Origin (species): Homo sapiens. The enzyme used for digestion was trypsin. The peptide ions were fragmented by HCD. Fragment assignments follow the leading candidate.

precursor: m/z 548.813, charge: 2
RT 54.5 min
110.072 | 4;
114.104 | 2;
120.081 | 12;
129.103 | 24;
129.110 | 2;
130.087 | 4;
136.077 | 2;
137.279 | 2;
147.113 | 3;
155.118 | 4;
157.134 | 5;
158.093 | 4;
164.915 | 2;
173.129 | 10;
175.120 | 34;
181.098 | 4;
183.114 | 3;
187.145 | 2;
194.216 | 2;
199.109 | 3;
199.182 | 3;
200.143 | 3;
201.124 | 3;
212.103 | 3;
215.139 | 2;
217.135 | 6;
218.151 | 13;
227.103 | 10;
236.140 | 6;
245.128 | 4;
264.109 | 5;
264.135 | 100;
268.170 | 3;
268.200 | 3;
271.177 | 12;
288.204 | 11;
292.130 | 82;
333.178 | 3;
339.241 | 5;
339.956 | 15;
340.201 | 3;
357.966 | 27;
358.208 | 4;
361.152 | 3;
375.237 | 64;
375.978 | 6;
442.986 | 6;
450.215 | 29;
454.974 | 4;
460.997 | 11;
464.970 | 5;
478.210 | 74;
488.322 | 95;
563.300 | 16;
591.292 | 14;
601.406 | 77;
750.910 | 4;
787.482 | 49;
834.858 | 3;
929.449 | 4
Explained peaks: y(1)+ = 175.120 | y(2)+ = 288.204 | y(3)+ = 375.237 | y(4)+ = 488.322 | y(5)+ = 601.406 | y(6)+ = 787.482 | y(1)-NH3+ = 158.093 | y(2)-NH3+ = 271.177 | y(3)-NH3+ = 358.208 | b(3)-H2O+ = 292.130 | b(4)-H2O+ = 478.210 | b(5)-H2O+ = 591.292 | internal-LS-CO = 173.129 | internal-TP-H2O = 181.098 | internal-LS-H2O = 183.114 | internal-TP = 199.109 | internal-LS = 201.124
Matches:
* [Gln->pyro-Glu]-QTPWLLSLR: 0.99
Modified residues: cyclisation to pyroglutamate on the N-terminus | Formula: C52H81N13O13 | Calculated mass: 1095.6077 Da | Intensity explained: 59% | Source protein: Ciliated left-right organizer ZP-N domains-containing protein (CIROZ, Q8N9H9) | Precursor neutral mass: 1095.611 Da